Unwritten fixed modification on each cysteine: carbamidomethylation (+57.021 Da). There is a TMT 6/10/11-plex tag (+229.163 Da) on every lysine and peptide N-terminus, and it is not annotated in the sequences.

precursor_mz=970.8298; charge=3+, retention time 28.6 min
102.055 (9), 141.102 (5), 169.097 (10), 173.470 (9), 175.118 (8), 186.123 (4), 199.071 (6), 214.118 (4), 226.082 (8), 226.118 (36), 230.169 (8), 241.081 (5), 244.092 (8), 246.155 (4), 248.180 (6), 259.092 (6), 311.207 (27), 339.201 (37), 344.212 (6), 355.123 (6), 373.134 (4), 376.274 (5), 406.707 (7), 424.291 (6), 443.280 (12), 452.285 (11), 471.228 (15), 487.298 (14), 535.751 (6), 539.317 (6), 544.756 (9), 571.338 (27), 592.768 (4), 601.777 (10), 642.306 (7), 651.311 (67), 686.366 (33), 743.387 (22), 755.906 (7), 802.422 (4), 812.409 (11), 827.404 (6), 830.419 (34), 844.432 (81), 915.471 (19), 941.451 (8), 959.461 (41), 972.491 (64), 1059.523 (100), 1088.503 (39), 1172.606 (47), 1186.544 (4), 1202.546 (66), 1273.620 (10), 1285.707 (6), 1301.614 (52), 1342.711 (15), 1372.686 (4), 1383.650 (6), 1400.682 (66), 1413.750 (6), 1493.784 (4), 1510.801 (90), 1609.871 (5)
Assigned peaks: y1 (175.118), y2 (246.155), y4 (487.298), y7 (844.432), y8 (915.471), y9 (972.491), y10 (1059.523), y11 (1172.606), y13 (1342.711), y14 (1413.750), y15 (1510.801), y15²⁺ (755.906), y16 (1609.871), b1 (344.212), b2 (443.280), b3 (571.338), b4 (686.366), b5 (743.387), b6 (830.419), b7 (959.461), b8 (1088.503), b9 (1202.546), b10 (1301.614), b11 (1400.682), y7-NH3 (827.404), y15-NH3 (1493.784), b6-H2O (812.409), b7-H2O (941.451), b11-NH3 (1383.650), a6 (802.422), a10 (1273.620), a11 (1372.686), internal-PA-CO (141.102), internal-PA (169.097), internal-NV-CO (186.123), internal-NV (214.118), internal-PAG (226.118), internal-EE-H2O (241.081), internal-QD (244.092), internal-EE (259.092), internal-PAGL (339.201), internal-EEN-H2O (355.123), internal-EEN (373.134), internal-PAGLI (452.285), internal-PMEL (471.228), internal-PAGLIS (539.317), imm. E (102.055), whole tag (230.169)
Best hit: NVQDGSEENVVPAGLISGAPMELQAR
P(correct): 0.99
Molecular formula: C120[13C]4H205N34[15N]O43S; Calculated monoisotopic mass: 2909.4756 Da; Share of listed intensity explained: 85%; Protein match: NADH dehydrogenase [ubiquinone] iron-sulfur protein 4, mitochondrial (CTHT_0039340, G0S3Y7)

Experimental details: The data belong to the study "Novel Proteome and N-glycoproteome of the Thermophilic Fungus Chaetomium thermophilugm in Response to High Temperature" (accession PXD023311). Sample species: Thermochaetoides thermophila. Conditions of this sample: strain: CGMCC 3.17990; material: mycelium; medium: CCM medium; time: 3 days growth; temperature: 30, 50 and 55 °C mixed in one TMT set; fraction: 11. The enzyme used for digestion was trypsin. For these measurements the instrument was Q Exactive Plus and fragmentation was done by HCD.